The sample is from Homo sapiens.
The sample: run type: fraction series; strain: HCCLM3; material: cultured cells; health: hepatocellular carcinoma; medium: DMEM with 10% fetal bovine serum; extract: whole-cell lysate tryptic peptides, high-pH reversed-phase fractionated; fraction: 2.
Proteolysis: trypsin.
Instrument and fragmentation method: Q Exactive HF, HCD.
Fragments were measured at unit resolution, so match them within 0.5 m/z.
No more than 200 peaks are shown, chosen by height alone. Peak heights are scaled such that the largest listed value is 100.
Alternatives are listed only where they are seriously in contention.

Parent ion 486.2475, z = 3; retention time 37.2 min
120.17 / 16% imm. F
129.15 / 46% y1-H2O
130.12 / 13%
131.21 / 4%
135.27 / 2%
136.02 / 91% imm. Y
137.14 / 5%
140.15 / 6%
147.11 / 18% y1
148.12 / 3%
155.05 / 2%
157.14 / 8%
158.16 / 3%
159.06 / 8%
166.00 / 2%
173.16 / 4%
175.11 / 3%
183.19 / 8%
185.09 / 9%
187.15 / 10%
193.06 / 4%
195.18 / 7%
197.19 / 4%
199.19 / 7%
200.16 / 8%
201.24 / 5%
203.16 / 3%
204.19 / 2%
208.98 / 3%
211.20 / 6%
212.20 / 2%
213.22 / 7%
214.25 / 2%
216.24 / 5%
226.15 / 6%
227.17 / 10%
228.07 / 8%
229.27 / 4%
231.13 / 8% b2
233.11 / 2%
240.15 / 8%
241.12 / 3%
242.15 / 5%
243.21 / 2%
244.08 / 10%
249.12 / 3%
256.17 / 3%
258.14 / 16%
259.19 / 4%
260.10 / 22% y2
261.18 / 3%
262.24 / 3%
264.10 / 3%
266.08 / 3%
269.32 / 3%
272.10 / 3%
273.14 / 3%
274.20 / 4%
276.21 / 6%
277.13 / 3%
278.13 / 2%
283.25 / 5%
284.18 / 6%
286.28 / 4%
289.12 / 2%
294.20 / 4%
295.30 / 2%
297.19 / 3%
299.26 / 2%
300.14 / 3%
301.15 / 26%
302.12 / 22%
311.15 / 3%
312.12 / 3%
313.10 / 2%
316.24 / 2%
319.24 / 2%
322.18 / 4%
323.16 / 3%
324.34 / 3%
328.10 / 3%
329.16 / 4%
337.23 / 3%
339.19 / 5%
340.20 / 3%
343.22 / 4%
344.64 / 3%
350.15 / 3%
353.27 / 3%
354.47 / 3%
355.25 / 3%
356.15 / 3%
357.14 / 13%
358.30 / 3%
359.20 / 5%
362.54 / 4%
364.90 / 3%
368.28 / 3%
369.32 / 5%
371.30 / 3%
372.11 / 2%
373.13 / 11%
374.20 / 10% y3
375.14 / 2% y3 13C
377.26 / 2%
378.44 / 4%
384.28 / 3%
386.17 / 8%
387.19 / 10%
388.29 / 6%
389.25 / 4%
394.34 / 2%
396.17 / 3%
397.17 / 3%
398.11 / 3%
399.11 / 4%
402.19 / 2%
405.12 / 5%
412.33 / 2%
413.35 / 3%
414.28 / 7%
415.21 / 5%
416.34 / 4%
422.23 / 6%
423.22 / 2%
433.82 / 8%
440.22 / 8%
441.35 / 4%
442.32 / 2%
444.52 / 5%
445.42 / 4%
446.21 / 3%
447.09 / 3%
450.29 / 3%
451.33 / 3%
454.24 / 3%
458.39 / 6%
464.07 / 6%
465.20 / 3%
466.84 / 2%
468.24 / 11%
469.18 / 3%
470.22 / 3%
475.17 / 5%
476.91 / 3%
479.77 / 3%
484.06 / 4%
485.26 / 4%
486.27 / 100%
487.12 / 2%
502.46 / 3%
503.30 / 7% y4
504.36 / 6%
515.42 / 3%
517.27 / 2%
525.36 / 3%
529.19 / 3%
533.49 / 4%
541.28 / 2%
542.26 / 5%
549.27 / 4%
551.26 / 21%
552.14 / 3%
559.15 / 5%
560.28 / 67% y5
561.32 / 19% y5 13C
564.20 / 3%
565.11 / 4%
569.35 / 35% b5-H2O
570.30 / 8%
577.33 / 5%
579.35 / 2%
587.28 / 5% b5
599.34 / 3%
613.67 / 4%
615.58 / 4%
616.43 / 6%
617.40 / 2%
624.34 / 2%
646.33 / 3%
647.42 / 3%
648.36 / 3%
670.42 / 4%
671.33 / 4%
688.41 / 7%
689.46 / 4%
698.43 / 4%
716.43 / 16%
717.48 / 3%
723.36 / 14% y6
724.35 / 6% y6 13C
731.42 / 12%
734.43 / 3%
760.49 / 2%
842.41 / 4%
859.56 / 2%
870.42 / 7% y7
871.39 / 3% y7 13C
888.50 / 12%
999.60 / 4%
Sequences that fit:
* ETVKEFYGENIK, 99%
Elemental formula: C66H101N15O22
Calculated mass: 1455.7246 Da
Error: -2.7 ppm
Explained intensity: 28%
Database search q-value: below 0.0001
Source protein: Aldehyde dehydrogenase family 3 member A2 (ALDH3A2, P51648)
Location: 263-274
Protein's organism: Homo sapiens
Neutral mass: 1455.721 Da
Order taken from the database: E1-T2, V3-E5